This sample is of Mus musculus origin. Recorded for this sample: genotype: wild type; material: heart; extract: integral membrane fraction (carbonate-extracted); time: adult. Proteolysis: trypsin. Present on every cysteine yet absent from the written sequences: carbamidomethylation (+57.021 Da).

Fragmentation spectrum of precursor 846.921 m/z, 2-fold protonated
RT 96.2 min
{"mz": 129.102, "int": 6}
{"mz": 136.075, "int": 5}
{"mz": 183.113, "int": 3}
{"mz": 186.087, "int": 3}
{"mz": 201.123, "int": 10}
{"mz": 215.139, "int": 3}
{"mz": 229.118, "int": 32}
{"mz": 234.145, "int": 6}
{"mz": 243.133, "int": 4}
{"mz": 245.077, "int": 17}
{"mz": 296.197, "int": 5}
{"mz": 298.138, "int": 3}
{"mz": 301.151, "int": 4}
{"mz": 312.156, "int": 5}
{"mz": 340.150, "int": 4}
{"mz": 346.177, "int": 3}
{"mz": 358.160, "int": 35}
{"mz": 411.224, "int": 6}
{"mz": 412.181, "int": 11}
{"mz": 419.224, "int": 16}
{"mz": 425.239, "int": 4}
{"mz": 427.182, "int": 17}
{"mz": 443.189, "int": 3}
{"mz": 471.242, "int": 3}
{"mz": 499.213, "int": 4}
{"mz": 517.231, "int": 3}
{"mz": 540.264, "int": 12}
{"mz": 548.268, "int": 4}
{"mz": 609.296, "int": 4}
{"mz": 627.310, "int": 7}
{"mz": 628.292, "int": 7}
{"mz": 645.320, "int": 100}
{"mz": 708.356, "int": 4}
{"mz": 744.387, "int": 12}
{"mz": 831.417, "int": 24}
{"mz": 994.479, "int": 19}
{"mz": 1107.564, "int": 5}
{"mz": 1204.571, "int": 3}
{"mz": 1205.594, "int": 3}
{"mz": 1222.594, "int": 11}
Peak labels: 129.102 (y1-H2O) | 136.075 (Y immonium) | 186.087 (int. GQ) | 201.123 (a2) | 215.139 (int. EL-CO) | 229.118 (b2) | 234.145 (y2) | 243.133 (int. EL) | 245.077 (int. DE) | 340.150 (b3-H2O) | 358.160 (b3) | 412.181 (int. PEGQ) | 419.224 (y4) | 471.242 (b4) | 499.213 (int. PEGQS) | 548.268 (y5) | 627.310 (y6-H2O) | 628.292 (y6-NH3) | 645.320 (y6) | 744.387 (y7) | 831.417 (y8) | 994.479 (y9) | 1107.564 (y10) | 1204.571 (y11-H2O) | 1222.594 (y11)
Candidate: IDELS[Formyl]LYSVPEGQSK - very likely, 90%
Modified residues: formylation on S5; Calculated monoisotopic mass: 1691.8254 Da; Intensity explained: 82%; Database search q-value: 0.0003; Source protein: MICOS complex subunit Mic26 (Apoo, Q9DCZ4); Neutral mass: 1691.827 Da; Order taken from the database: I1-D2, G12-Q13, S14-K15